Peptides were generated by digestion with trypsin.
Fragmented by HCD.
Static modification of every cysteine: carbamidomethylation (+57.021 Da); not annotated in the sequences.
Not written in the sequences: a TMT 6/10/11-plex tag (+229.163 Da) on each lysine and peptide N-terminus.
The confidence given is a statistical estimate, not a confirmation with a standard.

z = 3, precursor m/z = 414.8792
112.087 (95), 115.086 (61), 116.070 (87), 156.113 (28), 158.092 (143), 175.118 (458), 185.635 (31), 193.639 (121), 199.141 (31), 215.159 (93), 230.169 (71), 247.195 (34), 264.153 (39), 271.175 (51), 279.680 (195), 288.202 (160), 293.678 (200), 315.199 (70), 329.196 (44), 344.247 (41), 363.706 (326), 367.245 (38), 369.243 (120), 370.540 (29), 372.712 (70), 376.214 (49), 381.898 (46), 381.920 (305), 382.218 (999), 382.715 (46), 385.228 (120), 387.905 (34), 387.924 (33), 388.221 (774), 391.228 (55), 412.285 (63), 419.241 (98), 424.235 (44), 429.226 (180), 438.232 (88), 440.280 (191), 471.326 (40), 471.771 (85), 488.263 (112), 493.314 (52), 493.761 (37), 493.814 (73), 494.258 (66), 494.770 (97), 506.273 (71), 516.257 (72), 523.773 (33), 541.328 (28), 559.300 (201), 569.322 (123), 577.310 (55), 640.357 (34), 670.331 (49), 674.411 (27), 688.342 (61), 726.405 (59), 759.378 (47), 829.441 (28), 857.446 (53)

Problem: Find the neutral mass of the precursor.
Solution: 1241.616 Da. Working: subtract the proton mass 1.00728 from the m/z, then multiply by 3.

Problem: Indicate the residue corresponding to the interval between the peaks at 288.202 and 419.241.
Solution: Measured gap 131.039 versus residue mass 131.040: a match to methionine (M).

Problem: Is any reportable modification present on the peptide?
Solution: Yes, it carries phosphorylation on S5.

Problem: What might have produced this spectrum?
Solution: RAEAS[Phospho]MLR
Confidence: 0.99
Alternatives: none close

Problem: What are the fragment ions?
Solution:
382.218 parent-H3PO4+++
175.118 y1
363.706 b5-H3PO4++
559.300 y5-H3PO4
293.678 b3++
440.280 b2-NH3
429.226 b6-H3PO4++
288.202 y2
158.092 y1-NH3
569.322 b3-NH3
193.639 b1++
488.263 y4-H3PO4
419.241 y3
112.087 imm(R-NH3)
230.169 intact tag
688.342 y6-H3PO4
726.405 b5-H3PO4
857.446 b6-H3PO4
271.175 y2-NH3
759.378 y7-H3PO4
329.196 b4++
640.357 b4-NH3

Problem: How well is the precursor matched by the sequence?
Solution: Expected m/z 414.8791; deviation +0.3 ppm.

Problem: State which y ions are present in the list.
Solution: y1, y2 and y3.

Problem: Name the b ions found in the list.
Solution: b1, b3 and b4.

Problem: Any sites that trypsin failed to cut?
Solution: Count: 1. Location: after R1.